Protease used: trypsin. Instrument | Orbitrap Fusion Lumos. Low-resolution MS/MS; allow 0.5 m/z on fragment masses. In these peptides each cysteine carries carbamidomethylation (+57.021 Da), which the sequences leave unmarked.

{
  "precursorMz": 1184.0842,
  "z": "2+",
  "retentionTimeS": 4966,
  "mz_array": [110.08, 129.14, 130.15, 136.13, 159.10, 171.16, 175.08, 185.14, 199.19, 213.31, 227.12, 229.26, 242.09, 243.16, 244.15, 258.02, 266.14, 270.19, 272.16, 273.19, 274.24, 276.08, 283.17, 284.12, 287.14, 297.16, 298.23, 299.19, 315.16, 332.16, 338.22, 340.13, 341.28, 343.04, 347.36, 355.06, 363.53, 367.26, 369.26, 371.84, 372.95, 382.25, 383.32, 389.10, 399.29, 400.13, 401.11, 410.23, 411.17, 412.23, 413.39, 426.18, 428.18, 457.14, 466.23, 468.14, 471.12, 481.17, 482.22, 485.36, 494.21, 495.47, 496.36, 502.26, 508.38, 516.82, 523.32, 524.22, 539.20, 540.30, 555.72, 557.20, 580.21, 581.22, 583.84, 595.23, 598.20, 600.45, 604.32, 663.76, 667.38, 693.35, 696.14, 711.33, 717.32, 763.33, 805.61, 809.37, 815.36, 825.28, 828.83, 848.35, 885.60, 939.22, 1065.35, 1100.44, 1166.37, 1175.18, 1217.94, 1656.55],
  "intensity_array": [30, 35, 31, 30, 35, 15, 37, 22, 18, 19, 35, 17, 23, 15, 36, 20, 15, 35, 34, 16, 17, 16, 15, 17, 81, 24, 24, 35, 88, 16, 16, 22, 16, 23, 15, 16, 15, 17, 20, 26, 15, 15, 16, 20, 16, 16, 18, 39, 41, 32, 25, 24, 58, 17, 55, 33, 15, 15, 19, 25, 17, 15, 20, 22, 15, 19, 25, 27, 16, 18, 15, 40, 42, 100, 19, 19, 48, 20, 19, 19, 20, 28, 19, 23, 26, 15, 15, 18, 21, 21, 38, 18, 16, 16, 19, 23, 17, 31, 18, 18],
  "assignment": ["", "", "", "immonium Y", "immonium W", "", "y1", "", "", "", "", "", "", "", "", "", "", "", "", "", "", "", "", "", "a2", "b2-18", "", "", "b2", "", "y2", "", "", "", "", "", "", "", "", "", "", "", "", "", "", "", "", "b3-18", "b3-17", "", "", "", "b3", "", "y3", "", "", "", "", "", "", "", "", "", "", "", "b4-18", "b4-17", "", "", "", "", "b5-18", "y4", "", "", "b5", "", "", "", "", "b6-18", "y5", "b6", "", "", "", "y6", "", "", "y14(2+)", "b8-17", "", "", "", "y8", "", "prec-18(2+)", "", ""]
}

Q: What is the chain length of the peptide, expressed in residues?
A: It contains 20 residues.

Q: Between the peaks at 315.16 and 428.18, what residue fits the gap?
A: Observed difference: 113.02. Matching residue: leucine or isoleucine (L/I). Residue mass: 113.08.

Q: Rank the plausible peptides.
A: QWILGLPGDATDYKLDDQYR, very high, 99%

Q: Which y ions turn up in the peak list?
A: y1, y2, y3, y4, y5, y6, y8 and y14.

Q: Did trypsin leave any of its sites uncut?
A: 1, C-terminal to K14.

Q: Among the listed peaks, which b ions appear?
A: b2, b3, b5 and b6.

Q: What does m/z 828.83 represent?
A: That peak, m/z 828.83, is y14(2+): the last 14 residues (PGDATDYKLDDQYR), charge 2+.